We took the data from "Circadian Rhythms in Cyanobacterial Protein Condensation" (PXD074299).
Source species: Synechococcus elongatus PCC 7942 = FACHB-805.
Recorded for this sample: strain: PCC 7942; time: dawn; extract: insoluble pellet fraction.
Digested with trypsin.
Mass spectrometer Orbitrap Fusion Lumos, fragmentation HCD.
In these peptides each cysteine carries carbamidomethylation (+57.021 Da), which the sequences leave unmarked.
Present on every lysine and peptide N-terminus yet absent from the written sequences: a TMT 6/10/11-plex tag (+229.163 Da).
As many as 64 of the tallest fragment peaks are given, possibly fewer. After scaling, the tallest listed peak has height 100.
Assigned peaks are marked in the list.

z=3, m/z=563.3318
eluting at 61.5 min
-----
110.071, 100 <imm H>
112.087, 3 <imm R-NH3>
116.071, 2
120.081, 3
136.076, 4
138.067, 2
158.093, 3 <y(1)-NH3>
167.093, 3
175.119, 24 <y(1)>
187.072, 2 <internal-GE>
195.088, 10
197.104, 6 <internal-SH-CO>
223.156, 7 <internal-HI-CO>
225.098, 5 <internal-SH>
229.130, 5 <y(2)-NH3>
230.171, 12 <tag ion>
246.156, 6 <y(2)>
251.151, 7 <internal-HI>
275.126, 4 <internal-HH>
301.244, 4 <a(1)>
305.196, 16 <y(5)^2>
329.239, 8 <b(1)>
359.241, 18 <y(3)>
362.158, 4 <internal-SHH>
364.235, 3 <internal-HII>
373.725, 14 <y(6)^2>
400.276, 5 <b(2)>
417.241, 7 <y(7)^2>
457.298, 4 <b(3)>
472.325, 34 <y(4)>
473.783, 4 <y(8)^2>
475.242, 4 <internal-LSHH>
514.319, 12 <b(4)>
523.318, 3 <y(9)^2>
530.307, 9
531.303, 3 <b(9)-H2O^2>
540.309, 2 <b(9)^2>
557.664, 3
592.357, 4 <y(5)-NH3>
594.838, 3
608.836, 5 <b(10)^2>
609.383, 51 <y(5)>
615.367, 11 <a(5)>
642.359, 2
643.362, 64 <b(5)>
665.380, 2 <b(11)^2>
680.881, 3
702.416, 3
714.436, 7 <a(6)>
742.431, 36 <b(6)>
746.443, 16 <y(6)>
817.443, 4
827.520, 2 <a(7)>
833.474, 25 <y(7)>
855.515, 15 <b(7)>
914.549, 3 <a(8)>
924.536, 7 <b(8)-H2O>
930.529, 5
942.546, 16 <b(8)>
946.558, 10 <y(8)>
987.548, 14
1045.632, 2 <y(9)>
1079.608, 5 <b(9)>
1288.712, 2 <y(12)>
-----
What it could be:
* VAGGEVLSHHIIAR	almost certain
Mods: only the fixed ones
Molecular formula: C72[13C]4H127N22[15N]O20
Monoisotopic mass: 1686.9732 Da
Bond coverage: 13 of 13
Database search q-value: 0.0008
Source protein: Carboxysome shell protein CcmK2 (ccmK2, Q03511)
Residues: 67-80
Protein's organism: Synechococcus elongatus
Residues whose order the peaks leave open: none